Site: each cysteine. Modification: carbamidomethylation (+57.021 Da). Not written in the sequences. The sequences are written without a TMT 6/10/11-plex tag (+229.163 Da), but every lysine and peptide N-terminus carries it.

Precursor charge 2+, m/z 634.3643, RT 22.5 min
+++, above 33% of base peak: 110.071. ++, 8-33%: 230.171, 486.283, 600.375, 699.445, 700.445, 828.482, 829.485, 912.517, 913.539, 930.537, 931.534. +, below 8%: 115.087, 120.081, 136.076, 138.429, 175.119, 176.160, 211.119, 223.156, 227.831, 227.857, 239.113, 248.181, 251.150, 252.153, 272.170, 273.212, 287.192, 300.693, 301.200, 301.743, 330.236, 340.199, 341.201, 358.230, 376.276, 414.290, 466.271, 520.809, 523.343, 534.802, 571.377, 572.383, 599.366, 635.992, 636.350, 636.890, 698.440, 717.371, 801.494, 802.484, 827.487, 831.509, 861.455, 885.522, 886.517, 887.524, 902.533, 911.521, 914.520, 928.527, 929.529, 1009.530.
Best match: QQLVETHLA
Estimated probability: 55%
Matched peaks: 340.199: y3, 358.230: b1, 486.283: b2, 599.366: b3, 698.440: b4, 827.487: b5, 928.527: b6, 911.521: b6-NH3, 330.236: a1, 571.377: a3, 110.071: immonium H, 230.171: intact tag

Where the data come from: Species: Homo sapiens. Experimental condition: material: vitreous humor. Enzyme: trypsin. The spectra come from Orbitrap Exploris 480, and fragmentation was by HCD.